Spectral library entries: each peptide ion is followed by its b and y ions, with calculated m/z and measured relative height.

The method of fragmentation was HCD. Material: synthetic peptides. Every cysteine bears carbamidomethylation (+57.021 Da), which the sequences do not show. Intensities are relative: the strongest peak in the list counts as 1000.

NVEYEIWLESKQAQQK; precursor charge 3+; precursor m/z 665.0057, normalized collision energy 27
• 147.113 195 [y1]
• 214.119 315 [b2]
• 275.171 44 [y2]
• 343.161 172 [b3]
• 403.230 18 [y3]
• 409.230 29 [y7++]
• 474.267 35 [y4]
• 530.293 56 [y9++]
• 602.326 43 [y5]
• 623.333 166 [y10++]
• 679.875 175 [y11++]
• 730.421 23 [y6]
• 744.396 191 [y12++]
• 817.453 86 [y7]
• 825.928 552 [y13++]
• 890.449 1000 [y14++]
• 939.983 42 [y15++]
• 946.495 142 [y8]
• 1059.579 99 [y9]
• 1245.659 116 [y10]

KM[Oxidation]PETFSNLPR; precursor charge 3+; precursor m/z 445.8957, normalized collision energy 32
• 136.589 17 [y2++]
• 175.119 230 [y1]
• 193.132 11 [y3++]
• 251.620 15 [b4++]
• 272.172 562 [y2]
• 276.138 138 [b2]
• 293.669 12 [y5++]
• 302.144 18 [b5++]
• 367.203 20 [y6++]
• 373.190 21 [b3]
• 385.256 311 [y3]
• 499.299 556 [y4]
• 502.233 144 [b4]
• 586.331 1000 [y5]
• 603.281 264 [b5]
• 604.292 83 [y10++]
• 733.399 120 [y6]
• 750.349 56 [b6]
• 834.447 21 [y7]
• 837.381 12 [b7]
• 951.424 31 [b8]

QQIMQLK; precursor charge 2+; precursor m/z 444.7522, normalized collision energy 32
• 147.113 476 [y1]
• 257.124 74 [b2]
• 260.197 572 [y2]
• 316.694 26 [y5++]
• 388.255 298 [y3]
• 501.249 35 [b4]
• 519.296 1000 [y4]
• 629.308 6 [b5]
• 632.380 640 [y5]
• 742.392 36 [b6]
• 760.439 32 [y6]

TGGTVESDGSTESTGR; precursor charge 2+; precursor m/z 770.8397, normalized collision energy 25
• 159.076 57 [b2]
• 175.119 19 [y1]
• 216.098 83 [b3]
• 232.140 86 [y2]
• 317.146 258 [b4]
• 333.188 65 [y3]
• 416.214 206 [b5]
• 420.220 163 [y4]
• 545.257 155 [b6]
• 549.263 75 [y5]
• 563.236 21 [y11++]
• 612.771 45 [y12++]
• 632.289 48 [b7]
• 650.310 125 [y6]
• 663.294 35 [y13++]
• 691.805 85 [y14++]
• 720.316 45 [y15++]
• 737.342 103 [y7]
• 747.316 108 [b8]
• 794.364 393 [y8]
• 804.337 21 [b9]
• 891.369 38 [b10]
• 909.391 321 [y9]
• 992.417 7 [b11]
• 996.423 874 [y10]
• 1121.459 22 [b12]
• 1125.465 1000 [y11]
• 1208.491 12 [b13]
• 1224.534 326 [y12]
• 1309.539 14 [b14]
• 1325.582 20 [y13]
• 1382.603 18 [y14]
• 1439.625 4 [y15]

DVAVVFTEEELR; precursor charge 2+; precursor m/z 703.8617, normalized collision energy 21
• 175.119 53 [y1]
• 215.103 235 [b2]
• 286.140 729 [b3]
• 288.203 49 [y2]
• 385.208 774 [b4]
• 417.246 48 [y3]
• 462.227 12 [y7++]
• 484.277 379 [b5]
• 511.761 44 [y8++]
• 546.288 79 [y4]
• 561.295 54 [y9++]
• 596.814 109 [y10++]
• 631.345 99 [b6]
• 675.331 140 [y5]
• 732.393 48 [b7]
• 776.378 323 [y6]
• 861.435 16 [b8]
• 923.447 936 [y7]
• 990.478 18 [b9]
• 1022.515 1000 [y8]
• 1119.520 22 [b10]
• 1121.584 181 [y9]
• 1192.621 152 [y10]
• 1232.604 10 [b11]

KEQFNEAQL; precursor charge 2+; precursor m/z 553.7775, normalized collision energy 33
• 132.102 417 [y1]
• 258.145 72 [b2]
• 260.160 175 [y2]
• 324.161 113 [b5++]
• 331.198 24 [y3]
• 386.203 260 [b3]
• 388.682 316 [b6++]
• 424.201 51 [b7++]
• 533.272 206 [b4]
• 647.315 285 [b5]
• 776.357 1000 [b6]
• 847.394 601 [b7]
• 975.453 172 [b8]

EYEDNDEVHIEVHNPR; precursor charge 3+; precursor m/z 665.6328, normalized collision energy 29
• 175.119 19 [y1]
• 262.140 16 [y4++]
• 272.172 190 [y2]
• 293.113 101 [b2]
• 311.675 74 [y5++]
• 376.196 22 [y6++]
• 386.215 178 [y3]
• 432.738 33 [y7++]
• 501.267 616 [y8++]
• 523.274 248 [y4]
• 550.802 241 [y9++]
• 615.323 225 [y10++]
• 622.342 194 [y5]
• 672.836 400 [y11++]
• 729.858 527 [y12++]
• 751.385 526 [y6]
• 787.371 1000 [y13++]
• 851.893 897 [y14++]
• 864.469 384 [y7]
• 933.424 71 [y15++]
• 1001.528 410 [y8]
• 1100.596 78 [y9]

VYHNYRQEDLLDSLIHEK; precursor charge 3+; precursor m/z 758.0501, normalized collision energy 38
• 147.113 265 [y1]
• 276.155 236 [y2]
• 400.198 301 [b3]
• 413.214 1000 [y3]
• 526.298 212 [y4]
• 603.270 561 [b9++]
• 659.812 207 [b10++]
• 677.304 294 [b5]
• 716.354 56 [b11++]
• 726.414 199 [y6]
• 773.868 169 [b12++]
• 817.384 50 [b13++]
• 833.405 50 [b6]
• 841.441 206 [y7]
• 879.955 63 [y14++]
• 936.976 151 [y15++]
• 1005.506 150 [y16++]
• 1205.533 92 [b9]

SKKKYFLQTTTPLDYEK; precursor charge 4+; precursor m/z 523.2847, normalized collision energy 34
• 147.113 302 [y1]
• 216.134 192 [b2]
• 236.666 20 [b4++]
• 276.155 194 [y2]
• 318.197 32 [b5++]
• 341.871 24 [b8+++]
• 344.229 38 [b3]
• 382.695 1000 [y6++]
• 391.732 59 [b6++]
• 433.219 31 [y7++]
• 439.219 392 [y3]
• 448.274 131 [b7++]
• 472.324 40 [b4]
• 512.303 278 [b8++]
• 554.246 794 [y4]
• 562.827 220 [b9++]
• 613.351 214 [b10++]
• 635.388 40 [b5]
• 663.874 328 [b11++]
• 667.330 493 [y5]
• 764.383 917 [y6]
• 782.456 52 [b6]
• 865.430 74 [y7]
• 895.540 58 [b7]
• 1023.599 40 [b8]
• 1124.646 19 [b9]

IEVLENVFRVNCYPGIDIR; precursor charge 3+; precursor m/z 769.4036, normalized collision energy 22
• 175.119 29 [y1]
• 243.134 1000 [b2]
• 288.203 272 [y2]
• 335.698 168 [y6++]
• 342.202 525 [b3]
• 403.230 25 [y3]
• 417.229 36 [y7++]
• 455.286 109 [b4]
• 497.245 18 [y8++]
• 516.314 8 [y4]
• 550.809 126 [b9++]
• 554.266 39 [y9++]
• 573.336 31 [y5]
• 584.329 94 [b5]
• 600.343 46 [b10++]
• 603.800 26 [y10++]
• 657.364 51 [b11++]
• 670.388 542 [y6]
• 681.851 142 [y11++]
• 698.372 58 [b6]
• 737.380 163 [b12++]
• 755.385 403 [y12++]
• 797.440 76 [b7]
• 804.919 119 [y13++]
• 818.911 40 [b13++]
• 833.452 91 [y7]
• 861.941 315 [y14++]
• 867.438 13 [b14++]
• 926.462 449 [y15++]
• 944.509 19 [b8]
• 983.004 442 [y16++]
• 993.482 46 [y8]
• 1032.538 508 [y17++]
• 1097.060 92 [y18++]
• 1100.610 17 [b9]
• 1107.525 44 [y9]
• 1199.678 29 [b10]
• 1206.594 26 [y10]
• 1473.752 11 [b12]
• 1636.815 16 [b13]

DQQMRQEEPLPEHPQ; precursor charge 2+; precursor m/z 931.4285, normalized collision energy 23
• 147.076 189 [y1]
• 244.129 934 [y2]
• 381.188 244 [y3]
• 607.283 518 [y5]
• 809.868 1000 [b13++]
• 817.420 272 [y7]
• 858.394 361 [b14++]
• 873.915 756 [y14++]
• 1045.437 246 [b8]
• 1255.574 441 [b10]